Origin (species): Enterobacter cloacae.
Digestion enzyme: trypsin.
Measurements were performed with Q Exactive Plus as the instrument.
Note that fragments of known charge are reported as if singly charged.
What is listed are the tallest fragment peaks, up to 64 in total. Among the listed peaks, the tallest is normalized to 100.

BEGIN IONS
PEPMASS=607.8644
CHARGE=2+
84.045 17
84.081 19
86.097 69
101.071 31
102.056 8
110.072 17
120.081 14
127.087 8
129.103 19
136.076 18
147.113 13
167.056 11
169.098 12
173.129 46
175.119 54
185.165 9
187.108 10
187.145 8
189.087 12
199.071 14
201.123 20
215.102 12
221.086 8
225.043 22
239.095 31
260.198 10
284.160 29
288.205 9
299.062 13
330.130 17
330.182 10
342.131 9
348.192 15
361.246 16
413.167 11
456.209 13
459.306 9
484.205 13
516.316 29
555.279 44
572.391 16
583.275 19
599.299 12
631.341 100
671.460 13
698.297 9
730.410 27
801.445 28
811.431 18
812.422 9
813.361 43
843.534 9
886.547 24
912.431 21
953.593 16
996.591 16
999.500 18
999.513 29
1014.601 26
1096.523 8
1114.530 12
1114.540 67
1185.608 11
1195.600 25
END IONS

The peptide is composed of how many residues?
Residues: 10.

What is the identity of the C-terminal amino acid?
Arginine [R].

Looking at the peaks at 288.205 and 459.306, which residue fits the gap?
The distance between the peaks is 171.101, which fits the residue mass of lysine (K) with carbamylation, 171.101.

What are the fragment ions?
175.12 y1, 288.21 y2, 459.31 y3, 572.39 y4, 671.46 y5, 886.55 y7, 1014.60 y8, 201.12 b2, 996.59 y8-H2O, 173.13 a2, 84.05 immonium Q-NH3, 86.10 immonium L/I, 101.07 immonium Q

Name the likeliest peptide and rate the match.
TVQSQVLK(+43.01)IR
Confidence: 90%
Other possibilities: none

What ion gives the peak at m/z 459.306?
The ion y3 accounts for m/z 459.306: the last 3 residues (KIR), charge 1+.